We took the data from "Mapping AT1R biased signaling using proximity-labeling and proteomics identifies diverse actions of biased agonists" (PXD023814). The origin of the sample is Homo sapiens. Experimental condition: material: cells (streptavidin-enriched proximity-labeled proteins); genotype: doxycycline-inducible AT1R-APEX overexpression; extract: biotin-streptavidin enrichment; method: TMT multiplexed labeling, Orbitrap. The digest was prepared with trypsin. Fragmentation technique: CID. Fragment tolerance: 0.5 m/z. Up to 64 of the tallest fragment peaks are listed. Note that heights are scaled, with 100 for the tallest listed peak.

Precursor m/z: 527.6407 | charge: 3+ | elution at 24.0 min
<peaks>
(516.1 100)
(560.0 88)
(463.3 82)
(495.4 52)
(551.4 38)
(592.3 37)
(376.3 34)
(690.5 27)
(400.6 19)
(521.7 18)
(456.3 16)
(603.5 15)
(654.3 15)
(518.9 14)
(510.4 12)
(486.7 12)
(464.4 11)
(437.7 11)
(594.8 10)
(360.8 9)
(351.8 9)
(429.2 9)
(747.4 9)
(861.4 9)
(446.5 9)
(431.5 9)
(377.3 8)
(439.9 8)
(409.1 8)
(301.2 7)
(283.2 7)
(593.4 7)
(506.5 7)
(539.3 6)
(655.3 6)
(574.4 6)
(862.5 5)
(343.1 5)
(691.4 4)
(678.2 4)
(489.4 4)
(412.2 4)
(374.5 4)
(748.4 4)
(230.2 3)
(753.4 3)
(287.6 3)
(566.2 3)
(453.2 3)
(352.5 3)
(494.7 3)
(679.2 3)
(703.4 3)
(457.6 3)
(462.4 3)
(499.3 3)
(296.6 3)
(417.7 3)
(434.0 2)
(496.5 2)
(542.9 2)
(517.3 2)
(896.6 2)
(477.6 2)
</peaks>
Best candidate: (+229.16)-LLAYGNQESK(+229.16)
Confidence: low
Next best: (+229.16)-ILAYGNQESK(+229.16), low
I/L variants: identical fragment masses.
Labelled peaks, assuming the first: {"376.3": "y1 +K(+229.16)", "463.3": "y2 +S", "592.3": "y3 +E", "296.6": "y3^2+", "360.8": "y4^2+ +Q", "417.7": "y5^2+ +N", "446.5": "y6^2+ +G", "456.3": "b2 +(+229.16)-LL", "690.5": "b4 +AY", "747.4": "b5 +G", "861.4": "b6 +N", "431.5": "b6^2+", "495.4": "b7^2+ +Q", "560.0": "b8^2+ +E", "603.5": "b9^2+ +S", "574.4": "y3-H2O", "518.9": "y7-H2O^2+", "499.3": "a3", "437.7": "y6-NH3^2+ or y6-H2O^2+", "521.7": "precursor-H2O^3+", "377.3": "y1 M+1", "464.4": "y2 M+1", "593.4": "y3 M+1", "691.4": "b4 M+1", "748.4": "b5 M+1", "862.5": "b6 M+1"}